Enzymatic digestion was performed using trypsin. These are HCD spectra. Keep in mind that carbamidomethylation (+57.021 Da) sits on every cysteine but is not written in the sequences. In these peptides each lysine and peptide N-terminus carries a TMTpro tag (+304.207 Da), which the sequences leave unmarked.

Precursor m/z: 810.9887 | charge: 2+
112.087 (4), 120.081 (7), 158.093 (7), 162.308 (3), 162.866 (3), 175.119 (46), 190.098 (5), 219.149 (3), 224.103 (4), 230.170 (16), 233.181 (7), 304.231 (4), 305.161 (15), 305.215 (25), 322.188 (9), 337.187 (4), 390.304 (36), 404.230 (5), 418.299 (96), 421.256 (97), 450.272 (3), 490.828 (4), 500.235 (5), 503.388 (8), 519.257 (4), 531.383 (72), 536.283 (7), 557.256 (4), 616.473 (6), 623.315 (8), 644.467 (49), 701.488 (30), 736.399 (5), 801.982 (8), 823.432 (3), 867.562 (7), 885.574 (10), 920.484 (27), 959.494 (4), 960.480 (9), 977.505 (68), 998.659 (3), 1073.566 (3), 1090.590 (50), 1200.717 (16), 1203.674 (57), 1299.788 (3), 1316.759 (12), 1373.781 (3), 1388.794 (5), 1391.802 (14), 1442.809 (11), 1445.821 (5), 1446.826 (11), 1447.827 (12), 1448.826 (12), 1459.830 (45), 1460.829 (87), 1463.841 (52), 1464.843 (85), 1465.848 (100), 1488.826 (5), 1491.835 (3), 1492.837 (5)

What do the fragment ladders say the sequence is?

In neutral form, the 2+ precursor at m/z 810.9887 has a mass of 1619.963 Da.

y series (read from the C-terminus; start 19.018, water plus a proton):
y1 175.119: +156.101 = R
y2 322.188: +147.069 = F
y3 421.256: +99.068 = V
y4 536.283: +115.027 = D
y5 623.315: +87.032 = S
y6 736.399: +113.084 = L/I
y7 823.432: +87.033 = S
y8 920.484: +97.052 = P
y9 977.505: +57.021 = G
y10 1090.590: +113.085 = L/I
y11 1203.674: +113.084 = L/I
Last y ion to MH+: 417.30 = L/I with the terminal +304.21

b series read N-terminus first; origin at a proton (1.007):
b1 418.299: +417.292 = L/I with the terminal +304.21
b2 531.383: +113.084 = L/I
b3 644.467: +113.084 = L/I
b4 701.488: +57.021 = G
b6 885.574: +184.086 = possibly P + S (order not shown)
b7 998.659: +113.085 = L/I
b9 1200.717: +202.058 = possibly A + M, or D + S (order not shown)
b10 1299.788: +99.071 = V
Last b ion to whole peptide (MH+, less water): 303.17 = possibly F + R (order not shown)

LLLGPSISDVFR matches; calculated mass 1619.957 Da. Telling L from I takes more than these masses.

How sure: almost certain, 99%
Labelled peaks: 112.09 (imm R-NH3), 120.08 (imm F), 158.09 (y1-NH3), 175.12 (y1), 305.16 (y2-NH3), 305.22 (cleaved tag), 322.19 (y2), 390.30 (a1), 404.23 (y3-NH3), 418.30 (b1), 421.26 (y3), 500.24 (internal-PSISD), 503.39 (a2), 519.26 (y4-NH3), 531.38 (b2), 536.28 (y4), 616.47 (a3), 623.32 (y5), 644.47 (b3), 701.49 (b4), 736.40 (y6), 801.98 (p-H2O++), 823.43 (y7), 867.56 (b6-H2O), 885.57 (b6), 920.48 (y8), 959.49 (y9-H2O), 960.48 (y9-NH3), 977.51 (y9), 998.66 (b7), 1073.57 (y10-NH3), 1090.59 (y10), 1200.72 (b9), 1203.67 (y11), 1299.79 (b10)